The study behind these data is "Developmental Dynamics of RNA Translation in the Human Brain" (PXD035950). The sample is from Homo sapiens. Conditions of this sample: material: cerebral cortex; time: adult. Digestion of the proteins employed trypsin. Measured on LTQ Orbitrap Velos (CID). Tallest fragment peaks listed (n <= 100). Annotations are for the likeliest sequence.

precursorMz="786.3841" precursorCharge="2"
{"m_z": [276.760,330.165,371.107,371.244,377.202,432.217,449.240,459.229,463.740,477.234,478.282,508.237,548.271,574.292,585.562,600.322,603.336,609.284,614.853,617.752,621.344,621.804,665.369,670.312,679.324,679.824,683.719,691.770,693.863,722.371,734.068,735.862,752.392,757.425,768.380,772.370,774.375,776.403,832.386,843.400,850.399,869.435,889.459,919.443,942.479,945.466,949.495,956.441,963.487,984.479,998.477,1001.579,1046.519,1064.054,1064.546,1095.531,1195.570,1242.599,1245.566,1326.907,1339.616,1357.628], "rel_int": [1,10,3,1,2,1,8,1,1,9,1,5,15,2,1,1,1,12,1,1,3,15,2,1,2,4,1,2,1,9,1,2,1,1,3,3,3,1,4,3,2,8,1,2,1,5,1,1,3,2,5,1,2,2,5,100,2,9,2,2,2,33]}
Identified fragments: y4 508.237, y5 609.284, y6 722.371, y7 869.435, y8 998.477, y9 1095.531, y9^2+ 548.271, y10 1242.599, y10^2+ 621.804, y11 1357.628, y11^2+ 679.324, y12^2+ 735.862, b3 330.165, b4 477.234, b5 574.292, b7 850.399, b8 963.487, b10 1195.570, y11-H2O 1339.616, y11-H2O^2+ 670.312, b4-H2O 459.229, b7-H2O 832.386, b8-H2O 945.466, b9-H2O 1046.519, a4 449.240
Proposed sequence: TIDFPEFLTMMAR
ID confidence: almost certain
Modifications: none
Molecular formula: C71H110N16O20S2
Monoisotopic mass: 1570.7524 Da
Mass error: +0.8 ppm
Share of listed intensity explained: 81%
Protein match: Calmodulin-1 (CALM1, P0DP23)
Neutral mass: 1570.754 Da
Order not fixed by the main ion series: M11-R13